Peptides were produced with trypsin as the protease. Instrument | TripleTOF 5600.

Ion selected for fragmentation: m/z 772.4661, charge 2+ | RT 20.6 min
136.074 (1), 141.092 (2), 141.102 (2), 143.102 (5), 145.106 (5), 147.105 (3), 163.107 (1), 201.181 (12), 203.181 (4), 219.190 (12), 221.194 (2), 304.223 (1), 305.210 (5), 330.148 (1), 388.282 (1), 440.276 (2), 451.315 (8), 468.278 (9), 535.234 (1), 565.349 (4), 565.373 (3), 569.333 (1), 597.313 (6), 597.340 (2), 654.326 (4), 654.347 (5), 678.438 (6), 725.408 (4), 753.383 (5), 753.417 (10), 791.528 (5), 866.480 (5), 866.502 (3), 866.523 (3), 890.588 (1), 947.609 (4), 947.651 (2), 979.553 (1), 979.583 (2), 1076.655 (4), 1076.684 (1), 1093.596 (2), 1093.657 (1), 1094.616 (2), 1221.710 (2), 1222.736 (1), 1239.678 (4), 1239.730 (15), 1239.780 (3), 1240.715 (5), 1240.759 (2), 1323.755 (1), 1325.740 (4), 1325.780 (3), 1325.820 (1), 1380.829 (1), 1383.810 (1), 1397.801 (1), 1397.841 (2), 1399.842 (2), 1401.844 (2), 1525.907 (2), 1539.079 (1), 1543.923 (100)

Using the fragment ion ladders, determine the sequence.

For precursor m/z 772.4661 and charge 2+: neutral mass 1542.918 Da.

The y series is read from the C-terminus and starts from water plus a proton (19.018):
y1 451.315: +432.297 = K(+304.21)
y3 678.438: +227.123 = possibly A + R, or L/I + N, or Q + V
y4 791.528: +113.090 = L/I
y5 890.588: +99.060 = V
y6 947.609: +57.021 = G
y7 1076.655: +129.046 = E
Final y -> MH+: 467.27 = Y with the terminal +304.21

b ions in order from the N-terminus, measured from a proton (1.007):
b1 468.278: +467.271 = Y with the terminal +304.21
b2 597.313: +129.035 = E
b3 654.347: +57.034 = G
b4 753.417: +99.070 = V
b5 866.502: +113.085 = L/I
b6 979.583: +113.081 = L/I
MH+ - H2O - last b ion: 546.33 = possibly K(+304.21) + N

Between the cleavages of b 979.583 and y 451.315, by the precursor mass: 114.03 = N

The peptide that matches is (itraq8)-YEGVILNK(itraq8), with a calculated mass of 1542.923 Da. The mass differences alone cannot distinguish L from I.

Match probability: 99%
Peak annotations: 136.074 immonium Y | 305.210 tag ion | 440.276 a1 | 451.315 y1 | 468.278 b1 | 569.333 a2 | 597.313 b2 | 654.347 b3 | 678.438 y3 | 725.408 a4 | 753.417 b4 | 791.528 y4 | 866.502 b5 | 890.588 y5 | 947.609 y6 | 979.583 b6 | 1076.655 y7 | 1543.923 precursor